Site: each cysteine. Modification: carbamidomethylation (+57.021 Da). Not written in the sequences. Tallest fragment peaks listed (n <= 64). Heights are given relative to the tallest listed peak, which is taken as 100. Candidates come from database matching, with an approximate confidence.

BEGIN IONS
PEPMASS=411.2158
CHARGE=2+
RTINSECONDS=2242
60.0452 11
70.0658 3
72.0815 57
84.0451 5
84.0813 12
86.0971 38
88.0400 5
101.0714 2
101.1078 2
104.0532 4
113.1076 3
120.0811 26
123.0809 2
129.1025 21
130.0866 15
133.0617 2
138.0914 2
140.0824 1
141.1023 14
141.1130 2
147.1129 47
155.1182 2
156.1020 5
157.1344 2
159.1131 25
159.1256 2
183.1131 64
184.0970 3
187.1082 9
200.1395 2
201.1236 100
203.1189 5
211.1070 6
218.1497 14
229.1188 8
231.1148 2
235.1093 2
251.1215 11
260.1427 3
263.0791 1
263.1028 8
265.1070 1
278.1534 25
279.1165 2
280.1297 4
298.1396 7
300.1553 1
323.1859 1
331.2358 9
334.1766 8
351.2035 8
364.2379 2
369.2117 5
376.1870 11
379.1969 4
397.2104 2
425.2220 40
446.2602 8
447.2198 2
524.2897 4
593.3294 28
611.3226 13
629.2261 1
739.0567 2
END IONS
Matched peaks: 147.1129 [y1 +K], 278.1534 [y2 +M], 425.2220 [y3 +F], 524.2897 [y4 +V], 611.3226 [y5 +S], 211.1070 [b2 +(-17.03)-QV], 298.1396 [b3 +S], 397.2104 [b4 +V], 129.1025 [y1-H2O], 130.0866 [y1-NH3], 260.1427 [y2-H2O], 280.1297 [b3-H2O], 379.1969 [b4-H2O], 84.0451 [a1], 183.1131 [a2], 369.2117 [a4], 159.1131 [internal VS-CO], 187.1082 [internal VS], 251.1215 [internal FM-CO], 279.1165 [internal FM], 334.1766 [internal SVF], 60.0452 [immonium S], 72.0815 [immonium V], 84.0813 [immonium K-NH3], 101.0714 [immonium Q], 101.1078 [immonium K], 104.0532 [immonium M], 120.0811 [immonium F]
Shortlist:
- (-17.03)-QVSVFMK, near certain, 99%
Modified residues: cyclisation to pyroglutamate on the N-terminus; Calculated monoisotopic mass: 820.4153 Da; Precursor mass error: +2.1 ppm; Matched intensity: 59%; From protein: Glycolate oxidase, subunit GlcD (ANACAC_01345, B0MCQ3); Position in protein: 408-414; Organism: Anaerostipes caccae; Residues whose order the peaks leave open: Q1-V2
Another precursor seems to contribute: DIFDLAK, 2+, precursor 411.23. Ions: 218.1497 [y2], 229.1188 [b2], 331.2358 [y3], 376.1870 [b3], 446.2602 [y4], 593.3294 [y5]

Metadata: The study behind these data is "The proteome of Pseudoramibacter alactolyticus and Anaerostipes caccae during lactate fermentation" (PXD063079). The study covers Anaerostipes caccae and Pseudoramibacter alactolyticus. Conditions of this sample: material: cells; time: mid-exponential phase. For digestion, trypsin was used. Fragmentation by HCD; spectra measured on Q Exactive.